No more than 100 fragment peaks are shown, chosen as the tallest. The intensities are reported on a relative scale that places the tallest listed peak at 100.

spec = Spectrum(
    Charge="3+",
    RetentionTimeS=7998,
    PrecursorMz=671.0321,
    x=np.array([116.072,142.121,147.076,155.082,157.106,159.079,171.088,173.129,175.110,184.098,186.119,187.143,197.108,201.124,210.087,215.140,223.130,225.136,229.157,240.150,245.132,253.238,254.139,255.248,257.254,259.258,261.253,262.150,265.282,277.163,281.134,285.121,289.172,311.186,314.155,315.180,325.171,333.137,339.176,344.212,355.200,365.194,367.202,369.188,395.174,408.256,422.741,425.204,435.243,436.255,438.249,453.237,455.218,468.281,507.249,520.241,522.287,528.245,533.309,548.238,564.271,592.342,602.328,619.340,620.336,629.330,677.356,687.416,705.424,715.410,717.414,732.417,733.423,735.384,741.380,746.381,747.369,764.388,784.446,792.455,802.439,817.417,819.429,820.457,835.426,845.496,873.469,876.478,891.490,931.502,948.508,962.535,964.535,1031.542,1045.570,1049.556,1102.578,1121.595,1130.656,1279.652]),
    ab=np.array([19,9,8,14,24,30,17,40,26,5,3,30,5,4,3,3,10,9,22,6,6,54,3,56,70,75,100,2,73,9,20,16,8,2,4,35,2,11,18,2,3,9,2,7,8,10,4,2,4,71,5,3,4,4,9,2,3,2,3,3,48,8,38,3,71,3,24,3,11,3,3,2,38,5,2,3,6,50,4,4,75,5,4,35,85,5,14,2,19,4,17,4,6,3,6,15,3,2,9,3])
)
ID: (+304.21)-MPSLSAATLASLGGTSSR - 99%
Molecular formula: C78[13C]7H148N22[15N]2O29S
Share of listed intensity explained: 46%
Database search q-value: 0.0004
Measured neutral mass: 2010.074 Da
Stretches of unproven order: G14-S16, S17-R18
Peaks accounted for: 262.150 (y2), 507.249 (y5), 564.271 (y6), 677.356 (y7), 764.388 (y8), 835.426 (y9), 948.508 (y10), 1049.556 (y11), 436.255 (b1), 533.309 (b2), 620.336 (b3), 733.423 (b4), 820.457 (b5), 891.490 (b6), 962.535 (b7), 746.381 (y8-H2O), 747.369 (y8-NH3), 817.417 (y9-H2O), 1031.542 (y11-H2O), 1102.578 (y12-H2O), 602.328 (b3-H2O), 715.410 (b4-H2O), 802.439 (b5-H2O), 1045.570 (b8-H2O), 408.256 (a1), 592.342 (a3), 705.424 (a4), 792.455 (a5), 173.129 (internal-SL-CO), 187.143 (internal-TL-CO), 201.124 (internal-SL), 215.140 (internal-TL), 333.137 (internal-GTSS)

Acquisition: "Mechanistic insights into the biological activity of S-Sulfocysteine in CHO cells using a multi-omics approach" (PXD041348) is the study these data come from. The sample is from Cricetulus griseus. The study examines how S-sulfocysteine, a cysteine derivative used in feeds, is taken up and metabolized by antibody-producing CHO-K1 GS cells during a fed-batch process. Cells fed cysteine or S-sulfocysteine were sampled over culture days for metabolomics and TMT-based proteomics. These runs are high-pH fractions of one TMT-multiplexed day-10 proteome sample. Proteins were subjected to digestion with trypsin. Which instrument? timsTOF Pro.